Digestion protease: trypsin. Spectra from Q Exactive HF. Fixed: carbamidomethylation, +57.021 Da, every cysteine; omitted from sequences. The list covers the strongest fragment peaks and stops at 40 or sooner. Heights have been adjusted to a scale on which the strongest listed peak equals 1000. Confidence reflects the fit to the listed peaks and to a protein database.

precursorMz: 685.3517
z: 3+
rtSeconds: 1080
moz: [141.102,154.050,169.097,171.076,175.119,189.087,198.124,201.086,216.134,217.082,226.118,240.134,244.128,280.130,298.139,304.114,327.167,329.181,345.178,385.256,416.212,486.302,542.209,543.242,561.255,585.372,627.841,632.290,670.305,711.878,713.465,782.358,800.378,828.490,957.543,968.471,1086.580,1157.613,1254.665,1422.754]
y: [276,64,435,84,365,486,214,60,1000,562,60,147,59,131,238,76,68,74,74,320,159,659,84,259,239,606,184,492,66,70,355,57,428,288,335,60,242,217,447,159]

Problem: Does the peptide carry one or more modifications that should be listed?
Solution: No.

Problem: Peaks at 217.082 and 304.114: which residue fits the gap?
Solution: The residue matching the gap of 87.032 is serine (S), residue mass 87.032.

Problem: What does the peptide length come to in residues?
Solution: The peptide has 19 residues.

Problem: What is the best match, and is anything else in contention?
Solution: SESKEAPAPAEEDKVTPLR
Reliability: 0.99
Other possibilities: n/a

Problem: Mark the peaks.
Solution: y1 at 175.119, y3 at 385.256, y4 at 486.302, y5 at 585.372, y6 at 713.465, y7 at 828.490, y8 at 957.543, y9 at 1086.580, y10 at 1157.613, y11 at 1254.665, y11²⁺ at 627.841, y13 at 1422.754, y13²⁺ at 711.878, b2 at 217.082, b3 at 304.114, b5 at 561.255, b6 at 632.290, b8 at 800.378, b10 at 968.471, b5-H2O at 543.242, b8-H2O at 782.358, a2 at 189.087, internal-AP-CO at 141.102, internal-AP at 169.097, internal-SK-H2O at 198.124, internal-EA at 201.086, internal-SK at 216.134, internal-APA at 240.134, internal-DK at 244.128, internal-EAP-H2O at 280.130, internal-EAP at 298.139, internal-ESK-H2O at 327.167, internal-KEA at 329.181, internal-ESK at 345.178, internal-SKEA at 416.212, internal-PAEED at 542.209, internal-PAEEDK at 670.305

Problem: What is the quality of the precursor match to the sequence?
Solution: Calc. m/z 685.3515, error +0.2 ppm.

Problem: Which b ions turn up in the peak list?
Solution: b2, b3, b5, b6, b8 and b10.

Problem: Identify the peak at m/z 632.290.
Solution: The ion b6 accounts for m/z 632.290: the first 6 residues (SESKEA), charge 1+.

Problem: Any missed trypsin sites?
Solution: 2 in total, after K4 and K14.